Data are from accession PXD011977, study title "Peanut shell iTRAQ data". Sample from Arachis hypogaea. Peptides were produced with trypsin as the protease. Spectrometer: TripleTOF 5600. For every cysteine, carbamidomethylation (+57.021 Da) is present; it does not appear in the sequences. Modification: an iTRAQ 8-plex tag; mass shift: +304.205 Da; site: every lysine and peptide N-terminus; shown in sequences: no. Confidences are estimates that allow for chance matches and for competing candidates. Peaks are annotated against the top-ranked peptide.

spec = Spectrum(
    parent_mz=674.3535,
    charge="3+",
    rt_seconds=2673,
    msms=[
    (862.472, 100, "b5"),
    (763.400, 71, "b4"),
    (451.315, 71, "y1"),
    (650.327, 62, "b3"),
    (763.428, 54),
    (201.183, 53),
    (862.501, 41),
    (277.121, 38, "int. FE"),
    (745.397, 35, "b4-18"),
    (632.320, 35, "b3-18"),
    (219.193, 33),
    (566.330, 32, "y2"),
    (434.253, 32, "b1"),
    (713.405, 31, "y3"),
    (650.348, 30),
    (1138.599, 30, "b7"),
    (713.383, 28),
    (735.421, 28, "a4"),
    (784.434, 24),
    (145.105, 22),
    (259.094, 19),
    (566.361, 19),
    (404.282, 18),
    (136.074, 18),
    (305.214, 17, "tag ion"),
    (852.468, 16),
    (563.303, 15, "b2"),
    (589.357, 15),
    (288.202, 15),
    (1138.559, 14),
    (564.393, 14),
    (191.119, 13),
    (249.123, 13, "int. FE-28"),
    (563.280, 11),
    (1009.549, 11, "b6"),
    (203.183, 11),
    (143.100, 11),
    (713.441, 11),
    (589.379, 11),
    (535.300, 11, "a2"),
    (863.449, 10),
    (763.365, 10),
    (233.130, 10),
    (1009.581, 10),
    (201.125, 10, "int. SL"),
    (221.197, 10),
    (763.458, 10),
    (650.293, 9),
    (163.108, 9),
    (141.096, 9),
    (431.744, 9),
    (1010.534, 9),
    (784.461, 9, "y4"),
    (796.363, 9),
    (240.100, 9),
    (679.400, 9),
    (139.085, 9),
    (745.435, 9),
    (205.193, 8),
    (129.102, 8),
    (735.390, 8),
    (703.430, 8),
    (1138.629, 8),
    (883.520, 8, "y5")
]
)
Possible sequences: {"EESLVFEVAFDK": 0.99}
PTMs: only the fixed ones; Mass error: -29.2 ppm; From protein: Tyrosinase copper-binding domain-containing protein (Ahy_B03g063277, A0A444ZWV1); Residues: 473-484; Organism: Arachis hypogaea; Precursor neutral mass: 2020.039 Da; Order not fixed by the main ion series: none